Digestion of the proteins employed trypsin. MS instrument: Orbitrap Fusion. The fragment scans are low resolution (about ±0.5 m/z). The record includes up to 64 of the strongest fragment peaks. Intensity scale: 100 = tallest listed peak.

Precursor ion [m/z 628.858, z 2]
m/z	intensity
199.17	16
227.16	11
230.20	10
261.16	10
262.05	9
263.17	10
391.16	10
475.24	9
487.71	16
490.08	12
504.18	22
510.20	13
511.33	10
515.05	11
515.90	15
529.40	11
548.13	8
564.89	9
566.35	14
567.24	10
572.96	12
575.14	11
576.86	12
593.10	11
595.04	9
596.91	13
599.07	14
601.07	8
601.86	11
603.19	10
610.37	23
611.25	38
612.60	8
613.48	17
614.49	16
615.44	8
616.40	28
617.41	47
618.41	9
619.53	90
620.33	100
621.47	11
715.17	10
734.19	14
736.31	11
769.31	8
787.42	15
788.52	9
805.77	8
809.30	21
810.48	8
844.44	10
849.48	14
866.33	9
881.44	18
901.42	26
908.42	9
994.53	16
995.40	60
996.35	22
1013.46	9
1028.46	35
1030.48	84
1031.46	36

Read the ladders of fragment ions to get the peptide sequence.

The precursor ion (m/z 628.858, charge 2+) has a neutral mass of 1255.701 Da.

y ladder from the C-terminus, baseline water + proton = 19.018:
y2 262.05: +243.03 = a gap (could be D + K/Q, or E + N, or G + W, or R + S, in either order)
y3 391.16: +129.11 = E
y4 504.18: +113.02 = L/I
y5 617.41: +113.23 = L/I
y7 787.42: +170.01 = a gap (could be A + V, or G + L/I, in either order)
y8 901.42: +114.00 = N
y9 1030.48: +129.06 = E
The whole peptide (MH+) lies 226.23 above the last y ion, matching a gap (could be E + P, or L/I + L/I, in either order)

b ions in order from the N-terminus, measured from a proton (1.007):
b2 227.16: +226.15 = a gap (could be E + P, or L/I + L/I, in either order)
b 995.40: +768.24 = residues not identified by this step
MH+ - H2O - last b ion: 243.30 = a gap (could be D + K/Q, or E + N, or G + W, or R + S, in either order)

Result: {226.15}EN{170.01}LLE{243.03}, incomplete where a mass is shown. Read L as L or I.

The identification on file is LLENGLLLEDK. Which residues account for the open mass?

226.15: LL, 226.168 by calculation
170.01: GL, 170.106 by calculation
243.03: DK, 243.122 by calculation
Its calculated mass is 1255.702 Da, and the precursor gives 1255.701.

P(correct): 99%
Peak assignments:
mz,ion
262.05,y2
391.16,y3
504.18,y4
617.41,y5
787.42,y7
901.42,y8
1030.48,y9
515.90,y9++
227.16,b2
995.40,b9
1013.46,y9-NH3
510.20,b5-NH3
736.31,b7-NH3
849.48,b8-NH3
199.17,a2
619.53,prec-H2O++
618.41,y5 isotope
788.52,y7 isotope
996.35,b9 isotope
1031.46,y9 isotope